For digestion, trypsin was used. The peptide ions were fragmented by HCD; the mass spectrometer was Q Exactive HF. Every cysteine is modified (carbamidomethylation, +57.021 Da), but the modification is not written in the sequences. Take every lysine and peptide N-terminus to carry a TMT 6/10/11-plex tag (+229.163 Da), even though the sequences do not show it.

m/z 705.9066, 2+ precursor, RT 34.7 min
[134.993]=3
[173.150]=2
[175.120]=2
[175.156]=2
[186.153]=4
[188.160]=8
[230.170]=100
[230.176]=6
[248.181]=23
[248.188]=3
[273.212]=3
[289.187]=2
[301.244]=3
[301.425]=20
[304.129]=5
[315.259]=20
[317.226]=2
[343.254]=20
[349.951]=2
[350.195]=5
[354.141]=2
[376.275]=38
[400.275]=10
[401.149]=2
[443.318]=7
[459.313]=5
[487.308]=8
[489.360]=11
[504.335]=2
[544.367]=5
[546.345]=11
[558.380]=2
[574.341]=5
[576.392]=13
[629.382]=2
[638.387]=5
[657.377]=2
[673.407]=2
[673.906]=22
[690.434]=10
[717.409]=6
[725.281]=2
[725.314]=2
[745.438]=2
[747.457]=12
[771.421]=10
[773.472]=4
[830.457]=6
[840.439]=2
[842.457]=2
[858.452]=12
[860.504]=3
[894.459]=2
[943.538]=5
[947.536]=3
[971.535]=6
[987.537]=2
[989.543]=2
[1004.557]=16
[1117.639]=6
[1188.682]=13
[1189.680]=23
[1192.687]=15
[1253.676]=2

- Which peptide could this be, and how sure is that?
  LGSSM[+15.9949]NSIK
Estimated confidence: near certain, 99%
Competing matches: nothing close

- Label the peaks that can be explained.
  376.275 is y1 | 489.360 is y2 | 576.392 is y3 | 690.434 is y4 | 343.254 is b1 | 400.275 is b2 | 487.308 is b3 | 574.341 is b4 | 558.380 is y3-18 | 673.407 is y4-17 | 773.472 is y5-64 | 860.504 is y6-64 | 947.536 is y7-64 | 1004.557 is y8-64 | 657.377 is b5-64 | 771.421 is b6-64 | 858.452 is b7-64 | 971.535 is b8-64 | 315.259 is a1 | 459.313 is a3 | 546.345 is a4 | 673.906 is p-64^2+ | 230.170 is cleaved tag

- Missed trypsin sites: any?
  There are none.

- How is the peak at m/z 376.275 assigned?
  m/z 376.275 is y1: the last residue (K), charge 1+.

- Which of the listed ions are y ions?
  y1, y2, y3 and y4.